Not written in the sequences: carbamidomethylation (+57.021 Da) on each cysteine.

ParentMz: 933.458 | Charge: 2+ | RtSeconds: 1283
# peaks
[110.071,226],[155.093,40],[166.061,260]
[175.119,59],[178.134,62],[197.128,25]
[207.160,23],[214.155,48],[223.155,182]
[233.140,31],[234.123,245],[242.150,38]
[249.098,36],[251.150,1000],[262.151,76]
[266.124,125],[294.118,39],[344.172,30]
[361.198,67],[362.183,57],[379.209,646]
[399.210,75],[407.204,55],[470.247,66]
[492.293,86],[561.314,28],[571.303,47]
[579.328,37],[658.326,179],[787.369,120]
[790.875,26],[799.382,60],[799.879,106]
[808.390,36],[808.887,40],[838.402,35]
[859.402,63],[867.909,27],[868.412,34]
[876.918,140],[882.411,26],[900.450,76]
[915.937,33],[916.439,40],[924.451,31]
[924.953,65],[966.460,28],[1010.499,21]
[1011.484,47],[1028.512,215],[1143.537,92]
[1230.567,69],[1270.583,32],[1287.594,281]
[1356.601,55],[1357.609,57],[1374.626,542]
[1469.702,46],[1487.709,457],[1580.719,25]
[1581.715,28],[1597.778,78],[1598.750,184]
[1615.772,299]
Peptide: LHQLSGSDQLESTAHSR - 0.99
Formula: C76H124N26O29
Cleavages seen: 15 of 16
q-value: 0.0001
Protein's organism: Homo sapiens
Measured neutral mass: 1864.901 Da
Stretches of unproven order: S12-T13
Fragment matches:
- imm(H), 110.071
- y1, 175.119
- internal QL-CO, 214.155
- a2, 223.155
- b2-H2O, 233.140
- internal QL, 242.150
- b2, 251.150
- y2, 262.151
- internal HQ, 266.124
- b3-H2O, 361.198
- b3-NH3, 362.183
- b3, 379.209
- y3, 399.210
- y4, 470.247
- b4, 492.293
- b5-H2O, 561.314
- b5, 579.328
- y6, 658.326
- y7, 787.369
- y15-H2O²⁺, 799.382
- y15-NH3²⁺, 799.879
- y15²⁺, 808.390
- y15²⁺ M+1, 808.887
- b8, 838.402
- y16-H2O²⁺, 867.909
- y16-H2O²⁺ M+1, 868.412
- y16²⁺, 876.918
- y8, 900.450
- parent-H2O²⁺, 924.451
- parent-NH3²⁺, 924.953
- b9, 966.460
- y9-H2O, 1010.499
- y9-NH3, 1011.484
- y9, 1028.512
- y10, 1143.537
- y11, 1230.567
- y12, 1287.594
- y13-NH3, 1357.609
- y13, 1374.626
- y14-H2O, 1469.702
- y14, 1487.709
- y15-NH3, 1598.750
- y15, 1615.772

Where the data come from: The sample was prepared from Homo sapiens. Recorded for this sample: strain: U2OS; material: cells; genotype: TMEM55B wild type-GFP expression (adenovirus); extract: GFP pull-down, gel band, chymotrypsin digest. The instrument was Orbitrap Fusion Lumos, and the fragmentation method was HCD.